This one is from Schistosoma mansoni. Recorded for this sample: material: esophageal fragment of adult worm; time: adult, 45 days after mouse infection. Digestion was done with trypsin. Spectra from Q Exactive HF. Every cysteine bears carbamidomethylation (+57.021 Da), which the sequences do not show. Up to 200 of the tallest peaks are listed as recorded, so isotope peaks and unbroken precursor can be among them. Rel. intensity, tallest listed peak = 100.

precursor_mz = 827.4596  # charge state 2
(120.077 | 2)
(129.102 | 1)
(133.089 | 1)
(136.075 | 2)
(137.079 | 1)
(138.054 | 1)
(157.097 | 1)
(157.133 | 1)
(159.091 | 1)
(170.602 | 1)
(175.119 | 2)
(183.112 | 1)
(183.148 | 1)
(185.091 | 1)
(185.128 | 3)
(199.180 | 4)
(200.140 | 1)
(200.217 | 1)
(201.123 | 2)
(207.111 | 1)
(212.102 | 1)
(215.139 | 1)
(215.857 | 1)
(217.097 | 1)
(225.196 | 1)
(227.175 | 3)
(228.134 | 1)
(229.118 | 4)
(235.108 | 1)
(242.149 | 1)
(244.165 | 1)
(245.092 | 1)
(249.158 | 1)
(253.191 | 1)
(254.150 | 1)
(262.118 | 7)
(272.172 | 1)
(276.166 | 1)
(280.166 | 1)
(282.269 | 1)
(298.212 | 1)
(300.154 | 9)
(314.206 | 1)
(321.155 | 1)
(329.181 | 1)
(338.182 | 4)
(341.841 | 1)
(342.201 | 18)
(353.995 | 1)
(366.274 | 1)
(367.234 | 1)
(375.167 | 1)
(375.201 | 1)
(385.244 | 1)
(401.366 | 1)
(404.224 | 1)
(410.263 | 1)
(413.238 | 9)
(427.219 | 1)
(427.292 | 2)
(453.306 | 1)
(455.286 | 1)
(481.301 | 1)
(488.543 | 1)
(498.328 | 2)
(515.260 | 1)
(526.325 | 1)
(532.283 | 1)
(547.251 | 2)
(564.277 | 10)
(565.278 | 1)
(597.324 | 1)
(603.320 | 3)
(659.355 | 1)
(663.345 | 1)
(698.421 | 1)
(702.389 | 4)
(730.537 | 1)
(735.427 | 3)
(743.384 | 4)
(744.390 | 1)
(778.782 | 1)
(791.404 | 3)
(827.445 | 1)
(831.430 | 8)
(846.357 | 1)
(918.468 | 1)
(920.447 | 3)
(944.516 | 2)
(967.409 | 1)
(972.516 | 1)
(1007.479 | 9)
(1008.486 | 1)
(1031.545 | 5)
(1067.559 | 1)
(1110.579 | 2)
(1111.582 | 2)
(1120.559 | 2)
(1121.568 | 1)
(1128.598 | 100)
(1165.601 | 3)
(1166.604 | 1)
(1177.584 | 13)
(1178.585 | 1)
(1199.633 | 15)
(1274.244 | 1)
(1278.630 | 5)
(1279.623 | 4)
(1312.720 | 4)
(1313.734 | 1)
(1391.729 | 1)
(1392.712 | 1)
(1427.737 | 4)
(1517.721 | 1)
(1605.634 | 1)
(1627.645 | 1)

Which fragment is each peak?
1128.598,y10
342.201,b3
1199.633,y11
300.154,int(DLA)
413.238,int(LDLA)
831.430,y7
1031.545,y9
229.118,int(LD)
702.389,y6
1427.737,y13
199.180,a2
1312.720,y12
603.320,y5
185.128,int(LA)
227.175,b2
1110.579,y10-18
944.516,y8
427.292,a4
175.119,y1
201.123,int(SI)
498.328,a5
1111.582,y10-18 isotope
157.133,int(LA-28)
185.091,int(PS)
1313.734,y12 isotope
455.286,b4
597.324,int(PSIEVA)
526.325,b5
532.283,y4
276.166,y2
427.219,int(PSIE)
515.260,y4-17
157.097,int(PS-28)
404.224,y3
314.206,a3
183.112,int(SI-18)

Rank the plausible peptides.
{"LLDLAPSIEVAQQTR": "confident"}
Looks chimeric with: FNLTGLSEQVPEYR, 2+, precursor 826.92. Ions: b2 262.118, y2 338.182, b3 375.201, y4 564.277, y5 663.345, y6 791.404, y7 920.447, y8 1007.479, y9 1120.559, y10 1177.584, y11 1278.630